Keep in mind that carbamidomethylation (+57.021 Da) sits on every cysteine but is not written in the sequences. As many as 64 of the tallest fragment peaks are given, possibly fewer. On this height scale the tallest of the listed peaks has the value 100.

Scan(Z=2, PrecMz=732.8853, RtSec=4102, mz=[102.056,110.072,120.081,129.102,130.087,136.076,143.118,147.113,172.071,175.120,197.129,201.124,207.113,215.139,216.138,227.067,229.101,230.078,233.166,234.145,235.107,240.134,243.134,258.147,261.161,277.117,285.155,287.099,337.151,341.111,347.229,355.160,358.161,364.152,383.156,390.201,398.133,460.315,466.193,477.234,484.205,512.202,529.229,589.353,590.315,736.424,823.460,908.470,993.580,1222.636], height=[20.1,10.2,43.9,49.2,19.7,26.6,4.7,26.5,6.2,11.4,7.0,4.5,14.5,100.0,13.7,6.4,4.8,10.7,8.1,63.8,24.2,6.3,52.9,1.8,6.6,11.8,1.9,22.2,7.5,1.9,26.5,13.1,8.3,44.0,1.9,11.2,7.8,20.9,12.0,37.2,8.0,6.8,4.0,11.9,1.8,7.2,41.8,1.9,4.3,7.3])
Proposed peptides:
1. LEDNGISFELISK (secure, 99%)
Explained intensity: 83% | Bond coverage: 10 of 12 | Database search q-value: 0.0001 | Precursor neutral mass: 1463.756 Da | Stretches of unproven order: L1-E2, N4-G5
Fragment matches:
- 102.056: imm(E)
- 120.081: imm(F)
- 129.102: y1-18
- 130.087: y1-17
- 147.113: y1
- 172.071: int. NG
- 201.124: int. IS
- 207.113: int. SF-28
- 215.139: a2
- 216.138: y2-18
- 230.078: int. DN
- 234.145: y2
- 235.107: int. SF
- 240.134: int. GIS-18
- 243.134: b2
- 258.147: int. GIS
- 277.117: int. FE
- 285.155: int. NGI
- 287.099: int. DNG
- 347.229: y3
- 358.161: b3
- 364.152: int. SFE
- 390.201: int. FEL
- 460.315: y4
- 477.234: int. ISFE
- 512.202: b5-17
- 529.229: b5
- 589.353: y5
- 736.424: y6
- 823.460: y7
- 1222.636: y11

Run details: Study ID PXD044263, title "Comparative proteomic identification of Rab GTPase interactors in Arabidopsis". The material is from Arabidopsis thaliana. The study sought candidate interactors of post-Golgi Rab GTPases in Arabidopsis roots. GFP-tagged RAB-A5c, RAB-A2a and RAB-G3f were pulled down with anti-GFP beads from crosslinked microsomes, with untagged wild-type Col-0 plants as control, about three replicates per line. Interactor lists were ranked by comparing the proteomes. Recorded for this sample: strain: Col-0; material: roots; treatment: naphthyl acetic acid; dose: 5 µM; time: 3 days after treatment (17 days growth); medium: 0.3x Murashige and Skoog, 1% sucrose, liquid; extract: anti-GFP co-immunoprecipitation of crosslinked microsomes. Cleavage enzyme: trypsin. Run on Q Exactive.